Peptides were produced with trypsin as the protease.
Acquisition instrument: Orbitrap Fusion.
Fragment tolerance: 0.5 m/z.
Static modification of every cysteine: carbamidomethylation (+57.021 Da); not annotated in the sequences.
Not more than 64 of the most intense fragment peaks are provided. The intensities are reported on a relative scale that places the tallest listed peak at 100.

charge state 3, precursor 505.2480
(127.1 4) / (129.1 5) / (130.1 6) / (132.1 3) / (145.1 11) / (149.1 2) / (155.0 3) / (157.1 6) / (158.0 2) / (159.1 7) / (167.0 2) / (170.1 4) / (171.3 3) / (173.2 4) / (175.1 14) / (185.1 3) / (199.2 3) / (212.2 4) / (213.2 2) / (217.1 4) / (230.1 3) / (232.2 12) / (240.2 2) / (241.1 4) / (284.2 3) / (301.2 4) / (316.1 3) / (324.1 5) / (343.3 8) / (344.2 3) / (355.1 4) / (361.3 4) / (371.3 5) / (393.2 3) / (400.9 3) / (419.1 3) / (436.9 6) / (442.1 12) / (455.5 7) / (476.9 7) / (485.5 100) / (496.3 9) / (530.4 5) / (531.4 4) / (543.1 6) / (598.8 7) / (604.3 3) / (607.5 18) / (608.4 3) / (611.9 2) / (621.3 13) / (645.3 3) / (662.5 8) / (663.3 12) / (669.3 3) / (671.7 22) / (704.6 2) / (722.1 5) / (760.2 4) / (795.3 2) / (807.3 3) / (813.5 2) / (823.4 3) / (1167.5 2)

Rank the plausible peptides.
ATQEDPWRHFAR
Assignment confidence: 99%

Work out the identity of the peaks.
175.1 is y1 +R; 393.2 is y3 +FA; 530.4 is y4 +H; 436.9 is y6^2 +WR; 485.5 is y7^2 +P; 607.5 is y9^2 +ED; 671.7 is y10^2 +Q; 722.1 is y11^2 +T; 173.2 is b2 +AT; 301.2 is b3 +Q; 157.1 is y1-H2O; 669.3 is y5-NH3; 442.1 is y10-H2O^3; 155.0 is b2-H2O; 284.2 is b3-NH3; 145.1 is a2; 159.1 is imm W

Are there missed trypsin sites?
1, located after R8.

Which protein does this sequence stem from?
Small ribosomal subunit protein bS1 (rpsA, A0QYY6), residues 278 to 289.

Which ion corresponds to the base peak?
m/z 485.5 is y7^2: the last 7 residues (PWRHFAR), charge 2+.